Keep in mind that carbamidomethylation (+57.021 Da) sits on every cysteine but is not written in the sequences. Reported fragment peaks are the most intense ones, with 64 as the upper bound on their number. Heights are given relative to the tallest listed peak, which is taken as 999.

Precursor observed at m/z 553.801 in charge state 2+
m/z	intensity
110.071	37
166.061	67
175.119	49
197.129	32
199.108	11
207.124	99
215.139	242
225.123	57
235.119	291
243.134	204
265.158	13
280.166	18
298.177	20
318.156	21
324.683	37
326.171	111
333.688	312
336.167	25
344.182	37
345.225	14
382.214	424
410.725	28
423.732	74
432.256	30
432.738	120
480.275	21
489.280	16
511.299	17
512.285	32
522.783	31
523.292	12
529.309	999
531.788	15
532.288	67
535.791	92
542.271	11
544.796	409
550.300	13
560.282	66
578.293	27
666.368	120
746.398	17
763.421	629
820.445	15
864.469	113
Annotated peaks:
  175.119 y(1)
  345.225 y(3)
  432.256 y(4)
  529.309 y(5)
  265.158 y(5)++
  666.368 y(6)
  333.688 y(6)++
  763.421 y(7)
  382.214 y(7)++
  864.469 y(8)
  432.738 y(8)++
  489.280 y(9)++
  243.134 b(2)
  344.182 b(3)
  578.293 b(5)
  511.299 y(5)-H2O
  512.285 y(5)-NH3
  324.683 y(6)-H2O++
  746.398 y(7)-NH3
  423.732 y(8)-H2O++
  480.275 y(9)-H2O++
  225.123 b(2)-H2O
  326.171 b(3)-H2O
  560.282 b(5)-H2O
  215.139 a(2)
  550.300 a(5)
  544.796 p-H2O++
  199.108 TP internal
  207.124 PH-CO internal
  235.119 PH internal
  318.156 TPH-H2O internal
  336.167 TPH internal
  110.071 imm H
Best hit: ELTPHPSGLR
Probability: 99%
PTMs: none | Elemental formula: C48H79N15O15 | Bonds covered: 8 of 9 | Stretches of unproven order: G8-L9

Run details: Fragmentation type: HCD. Sample: chemically synthesised peptides.